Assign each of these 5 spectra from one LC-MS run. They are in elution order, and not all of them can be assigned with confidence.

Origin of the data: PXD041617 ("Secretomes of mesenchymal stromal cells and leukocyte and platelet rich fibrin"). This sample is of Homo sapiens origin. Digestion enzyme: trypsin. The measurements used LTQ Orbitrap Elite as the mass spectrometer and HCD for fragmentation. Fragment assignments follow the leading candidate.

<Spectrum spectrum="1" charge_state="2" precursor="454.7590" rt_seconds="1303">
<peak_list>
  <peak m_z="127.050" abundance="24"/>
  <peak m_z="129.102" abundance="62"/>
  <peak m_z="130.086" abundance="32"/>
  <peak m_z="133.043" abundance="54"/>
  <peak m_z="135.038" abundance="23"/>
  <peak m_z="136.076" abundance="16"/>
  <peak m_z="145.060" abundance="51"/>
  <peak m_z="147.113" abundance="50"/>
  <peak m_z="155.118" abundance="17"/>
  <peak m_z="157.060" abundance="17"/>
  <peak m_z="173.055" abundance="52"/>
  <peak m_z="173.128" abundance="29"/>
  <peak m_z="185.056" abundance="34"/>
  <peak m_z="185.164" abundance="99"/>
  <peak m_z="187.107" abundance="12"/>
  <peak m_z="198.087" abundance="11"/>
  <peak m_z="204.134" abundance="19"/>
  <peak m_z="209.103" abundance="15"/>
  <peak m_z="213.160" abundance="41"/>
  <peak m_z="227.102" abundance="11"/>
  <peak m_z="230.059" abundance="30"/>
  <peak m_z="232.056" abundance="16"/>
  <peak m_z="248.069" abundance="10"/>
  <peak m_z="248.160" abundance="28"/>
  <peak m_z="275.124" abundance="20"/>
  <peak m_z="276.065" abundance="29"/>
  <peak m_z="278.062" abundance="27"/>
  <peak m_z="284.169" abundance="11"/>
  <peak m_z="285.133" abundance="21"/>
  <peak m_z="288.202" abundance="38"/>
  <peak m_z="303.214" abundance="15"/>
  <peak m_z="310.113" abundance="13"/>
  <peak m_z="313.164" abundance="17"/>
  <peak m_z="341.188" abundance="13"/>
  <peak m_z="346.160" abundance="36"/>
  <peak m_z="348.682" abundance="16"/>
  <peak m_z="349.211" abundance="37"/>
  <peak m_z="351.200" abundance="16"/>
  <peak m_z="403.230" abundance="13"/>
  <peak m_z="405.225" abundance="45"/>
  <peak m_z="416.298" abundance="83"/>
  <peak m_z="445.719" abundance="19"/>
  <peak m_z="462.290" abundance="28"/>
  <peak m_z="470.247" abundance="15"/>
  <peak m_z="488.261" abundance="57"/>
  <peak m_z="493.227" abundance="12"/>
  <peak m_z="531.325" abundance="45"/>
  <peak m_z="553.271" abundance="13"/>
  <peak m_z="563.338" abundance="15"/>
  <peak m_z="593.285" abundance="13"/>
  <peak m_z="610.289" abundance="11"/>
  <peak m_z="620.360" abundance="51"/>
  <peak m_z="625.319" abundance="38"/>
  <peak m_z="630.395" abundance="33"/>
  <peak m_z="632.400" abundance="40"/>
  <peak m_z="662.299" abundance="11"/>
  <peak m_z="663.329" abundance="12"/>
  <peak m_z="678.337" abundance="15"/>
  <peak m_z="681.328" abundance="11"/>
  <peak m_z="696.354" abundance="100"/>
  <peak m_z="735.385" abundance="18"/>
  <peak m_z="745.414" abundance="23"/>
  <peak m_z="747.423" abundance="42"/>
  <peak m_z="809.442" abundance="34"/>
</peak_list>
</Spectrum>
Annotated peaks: 129.102 [y1-H2O] | 130.086 [y1-NH3] | 147.113 [y1] | 185.164 [a2] | 187.107 [y2-NH3] | 204.134 [y2] | 213.160 [b2] | 313.164 [y5++] | 346.160 [int AHH] | 348.682 [y6++] | 351.200 [y3] | 405.225 [y7++] | 470.247 [y4-H2O] | 488.261 [y4] | 493.227 [int AHHF] | 625.319 [y5] | 696.354 [y6] | 809.442 [y7]
Likeliest peptide: VLAHHFGK, probability 99%
Formula: C43H65N13O9; Bonds covered: 7 of 7; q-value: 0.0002; Protein: Hemoglobin subunit beta (HBB, P68871); Location: 114-121; Neutral mass: 907.503 Da; Termini: one end was not made by the enzyme

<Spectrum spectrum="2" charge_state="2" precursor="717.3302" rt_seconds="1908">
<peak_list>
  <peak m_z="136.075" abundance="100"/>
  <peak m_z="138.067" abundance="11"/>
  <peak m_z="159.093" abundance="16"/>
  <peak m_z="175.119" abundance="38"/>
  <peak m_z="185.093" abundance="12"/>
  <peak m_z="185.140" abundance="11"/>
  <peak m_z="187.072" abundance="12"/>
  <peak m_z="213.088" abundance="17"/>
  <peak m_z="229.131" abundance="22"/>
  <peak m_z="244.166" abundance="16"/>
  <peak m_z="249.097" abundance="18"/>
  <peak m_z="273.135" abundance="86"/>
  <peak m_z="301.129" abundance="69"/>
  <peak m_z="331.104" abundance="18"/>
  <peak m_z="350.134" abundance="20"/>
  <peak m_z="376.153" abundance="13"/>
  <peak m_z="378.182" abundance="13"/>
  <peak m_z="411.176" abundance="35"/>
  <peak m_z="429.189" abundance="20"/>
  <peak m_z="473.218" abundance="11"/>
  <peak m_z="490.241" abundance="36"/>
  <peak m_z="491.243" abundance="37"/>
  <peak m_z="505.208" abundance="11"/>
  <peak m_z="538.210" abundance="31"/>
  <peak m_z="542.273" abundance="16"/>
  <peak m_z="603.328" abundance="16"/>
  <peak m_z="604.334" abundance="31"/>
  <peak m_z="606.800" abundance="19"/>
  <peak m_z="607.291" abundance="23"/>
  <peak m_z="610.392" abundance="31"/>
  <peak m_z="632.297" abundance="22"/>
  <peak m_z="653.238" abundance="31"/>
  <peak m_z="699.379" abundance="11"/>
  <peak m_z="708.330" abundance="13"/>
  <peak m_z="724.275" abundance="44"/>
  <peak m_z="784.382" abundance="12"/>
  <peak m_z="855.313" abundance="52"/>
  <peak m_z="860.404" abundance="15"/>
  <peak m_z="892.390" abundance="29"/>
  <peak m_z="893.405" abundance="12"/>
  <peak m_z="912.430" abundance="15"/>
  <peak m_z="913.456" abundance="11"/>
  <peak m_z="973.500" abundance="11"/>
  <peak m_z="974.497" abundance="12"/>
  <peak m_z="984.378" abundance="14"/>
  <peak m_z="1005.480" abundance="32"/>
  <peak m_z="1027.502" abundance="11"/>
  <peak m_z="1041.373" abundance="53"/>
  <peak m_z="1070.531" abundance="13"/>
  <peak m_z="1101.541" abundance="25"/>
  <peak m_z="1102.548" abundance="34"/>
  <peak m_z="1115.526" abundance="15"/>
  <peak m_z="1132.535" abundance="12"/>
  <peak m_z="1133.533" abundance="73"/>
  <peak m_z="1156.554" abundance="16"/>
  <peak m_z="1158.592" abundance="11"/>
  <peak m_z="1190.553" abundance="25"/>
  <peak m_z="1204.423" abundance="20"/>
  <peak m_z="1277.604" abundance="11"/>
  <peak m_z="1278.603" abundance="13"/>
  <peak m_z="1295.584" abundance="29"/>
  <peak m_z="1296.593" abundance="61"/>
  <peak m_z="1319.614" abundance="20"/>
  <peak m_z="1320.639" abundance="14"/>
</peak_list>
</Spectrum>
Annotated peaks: 136.075 [imm. Y] | 159.093 [imm. W] | 175.119 [y1] | 273.135 [a2] | 301.129 [b2] | 411.176 [b3-H2O] | 429.189 [b3] | 505.208 [y3-NH3] | 542.273 [b4] | 708.330 [p-H2O++] | 784.382 [b6] | 892.390 [y6] | 912.430 [b7] | 1005.480 [y7] | 1115.526 [y8-H2O] | 1133.533 [y8] | 1278.603 [y9-H2O] | 1296.593 [y9]
Likeliest peptide: HYQINQQW[Dioxidation]ER, probability 80%
Neutral mass: 1432.646 Da

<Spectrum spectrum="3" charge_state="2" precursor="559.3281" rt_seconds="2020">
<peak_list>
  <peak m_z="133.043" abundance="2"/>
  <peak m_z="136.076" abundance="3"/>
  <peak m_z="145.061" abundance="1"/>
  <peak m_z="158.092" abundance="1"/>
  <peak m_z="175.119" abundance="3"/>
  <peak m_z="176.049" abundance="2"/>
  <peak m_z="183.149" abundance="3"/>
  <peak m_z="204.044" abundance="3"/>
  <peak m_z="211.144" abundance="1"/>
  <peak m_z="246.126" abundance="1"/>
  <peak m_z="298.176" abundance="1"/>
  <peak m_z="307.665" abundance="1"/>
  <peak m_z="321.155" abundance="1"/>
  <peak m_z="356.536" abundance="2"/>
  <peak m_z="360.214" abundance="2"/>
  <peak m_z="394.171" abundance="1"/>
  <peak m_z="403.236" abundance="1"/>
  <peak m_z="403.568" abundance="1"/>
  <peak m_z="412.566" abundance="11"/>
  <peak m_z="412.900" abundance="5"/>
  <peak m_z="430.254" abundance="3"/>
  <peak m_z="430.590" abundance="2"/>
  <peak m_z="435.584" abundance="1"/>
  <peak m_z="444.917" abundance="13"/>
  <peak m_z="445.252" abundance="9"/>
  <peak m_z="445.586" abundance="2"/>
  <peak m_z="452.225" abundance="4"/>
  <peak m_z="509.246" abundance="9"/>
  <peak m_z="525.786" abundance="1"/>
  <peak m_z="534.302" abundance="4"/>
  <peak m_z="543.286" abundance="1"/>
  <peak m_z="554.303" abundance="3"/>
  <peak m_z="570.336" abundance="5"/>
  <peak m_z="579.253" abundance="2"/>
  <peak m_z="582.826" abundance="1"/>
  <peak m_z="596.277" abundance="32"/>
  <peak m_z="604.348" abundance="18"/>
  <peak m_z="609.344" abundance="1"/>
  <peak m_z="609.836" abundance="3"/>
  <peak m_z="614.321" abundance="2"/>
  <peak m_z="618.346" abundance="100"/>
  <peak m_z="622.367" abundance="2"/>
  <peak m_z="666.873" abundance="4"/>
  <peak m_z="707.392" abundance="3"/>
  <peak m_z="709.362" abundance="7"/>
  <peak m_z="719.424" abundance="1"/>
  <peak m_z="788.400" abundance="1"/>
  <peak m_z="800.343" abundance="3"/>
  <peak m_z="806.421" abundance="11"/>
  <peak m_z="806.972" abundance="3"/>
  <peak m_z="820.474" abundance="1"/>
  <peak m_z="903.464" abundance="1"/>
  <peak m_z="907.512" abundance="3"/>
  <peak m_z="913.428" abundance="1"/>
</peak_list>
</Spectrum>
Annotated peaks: 158.092 [y1-NH3] | 175.119 [y1] | 183.149 [a2] | 211.144 [b2] | 298.176 [b3] | 445.252 [y8-H2O++] | 570.336 [y5] | 707.392 [y6] | 820.474 [y7] | 907.512 [y8]
Likeliest peptide: PLSIHPQGIR, probability 75%
Neutral mass: 1116.642 Da

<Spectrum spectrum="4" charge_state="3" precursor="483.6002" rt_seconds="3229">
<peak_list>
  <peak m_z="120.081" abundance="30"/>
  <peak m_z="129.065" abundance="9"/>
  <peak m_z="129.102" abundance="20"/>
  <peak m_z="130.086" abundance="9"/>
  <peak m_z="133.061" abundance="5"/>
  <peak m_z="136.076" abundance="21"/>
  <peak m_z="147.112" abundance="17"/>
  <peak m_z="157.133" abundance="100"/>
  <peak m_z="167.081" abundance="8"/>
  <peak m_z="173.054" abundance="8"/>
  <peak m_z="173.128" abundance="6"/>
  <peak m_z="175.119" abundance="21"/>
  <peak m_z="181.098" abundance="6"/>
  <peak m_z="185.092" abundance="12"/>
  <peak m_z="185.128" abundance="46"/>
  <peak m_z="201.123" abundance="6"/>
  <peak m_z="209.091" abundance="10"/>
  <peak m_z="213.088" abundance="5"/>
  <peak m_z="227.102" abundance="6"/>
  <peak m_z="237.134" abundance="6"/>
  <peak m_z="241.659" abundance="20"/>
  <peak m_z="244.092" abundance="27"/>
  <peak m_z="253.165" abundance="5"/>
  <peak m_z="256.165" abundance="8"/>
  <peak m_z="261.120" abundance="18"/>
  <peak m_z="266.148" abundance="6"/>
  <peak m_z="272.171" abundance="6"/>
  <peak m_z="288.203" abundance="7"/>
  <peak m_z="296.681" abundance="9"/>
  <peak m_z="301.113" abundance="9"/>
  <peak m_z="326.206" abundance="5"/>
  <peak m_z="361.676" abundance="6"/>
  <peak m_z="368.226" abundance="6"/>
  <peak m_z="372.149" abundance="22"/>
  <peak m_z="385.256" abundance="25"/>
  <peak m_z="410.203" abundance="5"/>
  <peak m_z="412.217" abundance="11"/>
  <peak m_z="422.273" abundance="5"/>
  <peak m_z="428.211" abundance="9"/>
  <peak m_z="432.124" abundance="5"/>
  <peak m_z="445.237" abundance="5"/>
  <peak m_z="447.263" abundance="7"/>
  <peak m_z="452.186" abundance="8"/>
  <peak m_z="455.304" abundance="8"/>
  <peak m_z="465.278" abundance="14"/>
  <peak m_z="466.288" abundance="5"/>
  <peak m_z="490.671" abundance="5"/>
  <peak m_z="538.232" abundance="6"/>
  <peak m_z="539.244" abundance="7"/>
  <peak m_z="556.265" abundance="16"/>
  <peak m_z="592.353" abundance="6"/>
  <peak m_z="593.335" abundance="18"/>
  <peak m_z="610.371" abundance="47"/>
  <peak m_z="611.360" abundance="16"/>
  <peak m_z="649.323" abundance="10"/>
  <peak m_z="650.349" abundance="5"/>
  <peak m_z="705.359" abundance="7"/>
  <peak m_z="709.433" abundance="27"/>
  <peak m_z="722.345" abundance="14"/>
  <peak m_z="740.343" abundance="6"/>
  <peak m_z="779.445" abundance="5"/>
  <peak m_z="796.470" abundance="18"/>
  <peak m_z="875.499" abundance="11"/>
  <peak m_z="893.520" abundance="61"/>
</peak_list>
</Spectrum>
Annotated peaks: 129.065 [int AG] | 157.133 [a2] | 167.081 [int PS-H2O] | 173.054 [int GD] | 175.119 [y1] | 185.092 [int PS] | 185.128 [b2] | 241.659 [y4++] | 244.092 [int DQ] | 256.165 [b3] | 288.203 [y2] | 301.113 [int GDQ] | 368.226 [y3-NH3] | 372.149 [int AGDQ] | 385.256 [y3] | 410.203 [b5-H2O] | 412.217 [int QPSV] | 428.211 [b5] | 447.263 [y8++] | 465.278 [y4-NH3] | 539.244 [b6-NH3] | 556.265 [b6] | 593.335 [y5-NH3] | 610.371 [y5] | 709.433 [y6] | 722.345 [b8-H2O] | 779.445 [y7-NH3] | 796.470 [y7] | 875.499 [y8-H2O] | 893.520 [y8]
Likeliest peptide: ALAGDQPSVQPPLR, probability 99%
Formula: C63H105N19O20; Bonds covered: 11 of 13; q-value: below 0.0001; Protein: Filamin-A (FLNA, P21333); Location: 1740-1753; Neutral mass: 1447.779 Da; Termini: one end was not made by the enzyme

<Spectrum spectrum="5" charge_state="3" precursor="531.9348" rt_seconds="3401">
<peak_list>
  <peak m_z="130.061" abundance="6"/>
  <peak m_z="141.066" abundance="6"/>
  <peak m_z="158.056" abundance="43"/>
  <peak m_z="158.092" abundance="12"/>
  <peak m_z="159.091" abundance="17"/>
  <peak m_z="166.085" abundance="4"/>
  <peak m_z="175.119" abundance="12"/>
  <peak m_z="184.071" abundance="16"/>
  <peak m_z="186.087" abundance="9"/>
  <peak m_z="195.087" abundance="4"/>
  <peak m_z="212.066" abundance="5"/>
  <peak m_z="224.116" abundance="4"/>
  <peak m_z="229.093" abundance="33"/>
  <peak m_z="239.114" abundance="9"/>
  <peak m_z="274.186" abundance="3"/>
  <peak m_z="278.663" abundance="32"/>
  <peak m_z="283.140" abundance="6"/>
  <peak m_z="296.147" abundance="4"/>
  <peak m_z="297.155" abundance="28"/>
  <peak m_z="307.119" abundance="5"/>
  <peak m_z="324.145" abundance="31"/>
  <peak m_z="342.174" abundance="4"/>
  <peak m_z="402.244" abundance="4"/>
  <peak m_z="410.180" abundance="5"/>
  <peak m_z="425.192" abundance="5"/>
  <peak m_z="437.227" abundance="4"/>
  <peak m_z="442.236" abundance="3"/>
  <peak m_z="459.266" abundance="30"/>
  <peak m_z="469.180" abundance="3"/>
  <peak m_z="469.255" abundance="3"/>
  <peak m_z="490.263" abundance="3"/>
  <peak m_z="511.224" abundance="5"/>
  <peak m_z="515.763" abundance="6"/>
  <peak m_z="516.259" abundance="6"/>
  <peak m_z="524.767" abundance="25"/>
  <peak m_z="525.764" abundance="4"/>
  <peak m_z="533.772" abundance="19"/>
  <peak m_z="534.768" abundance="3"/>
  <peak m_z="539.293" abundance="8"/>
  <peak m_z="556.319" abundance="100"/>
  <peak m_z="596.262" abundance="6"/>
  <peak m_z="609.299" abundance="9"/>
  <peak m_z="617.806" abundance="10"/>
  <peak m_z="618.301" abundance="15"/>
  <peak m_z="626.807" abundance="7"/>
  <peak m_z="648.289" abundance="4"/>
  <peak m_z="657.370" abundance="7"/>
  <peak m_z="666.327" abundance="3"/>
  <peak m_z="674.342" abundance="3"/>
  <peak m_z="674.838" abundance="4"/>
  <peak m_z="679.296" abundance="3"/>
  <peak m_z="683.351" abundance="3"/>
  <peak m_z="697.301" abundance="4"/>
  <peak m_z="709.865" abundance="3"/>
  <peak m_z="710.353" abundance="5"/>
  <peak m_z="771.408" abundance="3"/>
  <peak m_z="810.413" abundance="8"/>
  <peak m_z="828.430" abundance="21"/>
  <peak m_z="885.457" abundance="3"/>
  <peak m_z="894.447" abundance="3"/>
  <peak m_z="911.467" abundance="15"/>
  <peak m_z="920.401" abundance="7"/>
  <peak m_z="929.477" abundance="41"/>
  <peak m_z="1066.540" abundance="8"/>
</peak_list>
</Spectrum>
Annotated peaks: 130.061 [a1] | 158.056 [b1] | 158.092 [y1-NH3] | 159.091 [imm. W] | 175.119 [y1] | 186.087 [int GQ] | 212.066 [b2-NH3] | 229.093 [b2] | 239.114 [int HT] | 274.186 [y2] | 278.663 [y5++] | 283.140 [int PGQ] | 296.147 [int WH-CO] | 324.145 [int WH] | 342.174 [b3] | 402.244 [y3] | 410.180 [int HTGN] | 425.192 [int WHT] | 437.227 [int LWH] | 442.236 [y4-NH3] | 459.266 [y4] | 511.224 [b4-NH3] | 524.767 [y10-H2O++] | 533.772 [y10++] | 539.293 [y5-NH3] | 556.319 [y5] | 617.806 [y11-H2O++] | 618.301 [y11-NH3++] | 626.807 [y11++] | 648.289 [b5-NH3] | 657.370 [y6] | 674.342 [y12-H2O++] | 674.838 [y12-NH3++] | 683.351 [y12++] | 709.865 [y13-H2O++] | 771.408 [y7] | 810.413 [y8-H2O] | 828.430 [y8] | 911.467 [y9-H2O] | 920.401 [b8-NH3] | 929.477 [y9] | 1066.540 [y10]
Likeliest peptide: [Carbamyl]-NALWHTGNTPGQVR, probability 85%
Formula: C68H104N24O21; Bonds covered: 13 of 13; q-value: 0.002; Neutral mass: 1592.783 Da